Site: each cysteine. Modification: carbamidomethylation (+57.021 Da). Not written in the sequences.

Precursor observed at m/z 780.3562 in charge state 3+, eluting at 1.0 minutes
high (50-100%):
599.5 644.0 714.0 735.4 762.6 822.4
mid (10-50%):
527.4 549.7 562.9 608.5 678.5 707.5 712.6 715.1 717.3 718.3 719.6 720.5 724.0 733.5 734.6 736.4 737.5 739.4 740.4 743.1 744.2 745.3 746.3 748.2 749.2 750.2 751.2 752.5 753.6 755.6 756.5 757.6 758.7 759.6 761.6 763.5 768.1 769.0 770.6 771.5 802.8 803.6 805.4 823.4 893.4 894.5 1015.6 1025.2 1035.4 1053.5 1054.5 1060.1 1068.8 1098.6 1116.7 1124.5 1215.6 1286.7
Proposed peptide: YPTQSPMPLTVACASPEM[+15.9949]ASGK
Probability: 90%
Mods: oxidation on M18 | Chemical formula: C99H159N25O34S3 | Theoretical neutral mass: 2338.0643 Da | Precursor mass error: -7.5 ppm | Intensity explained: 51% | Residues the ladder does not order: Y1-M7, P16-A19, G21-K22
Interpreted peaks: {"y8": 822.4, "y7": 735.4, "b12 2+": 644.0, "b11-H2O 2+": 599.5, "y7 iso1": 736.4, "y10": 1053.5, "b14 2+": 759.6, "y8 iso1": 823.4, "b13 2+": 724.0, "y9": 893.4, "y15 2+": 768.1, "b7": 805.4, "y10-H2O": 1035.4, "y14 2+": 719.6, "b11 2+": 608.5, "y11": 1124.5, "b15 2+": 802.8, "b12": 1286.7, "b9": 1015.6, "b11": 1215.6, "y9 iso1": 894.5, "y11 2+": 562.9, "b10": 1116.7, "y10 iso1": 1054.5, "b19 2+": 1025.2, "b20 2+": 1068.8, "b10-H2O": 1098.6, "y10 2+": 527.4}

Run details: The protein sample was treated with trypsin for digestion. MS/MS acquired on LTQ Orbitrap Velos. MS2 resolution: low (0.5 m/z tolerance).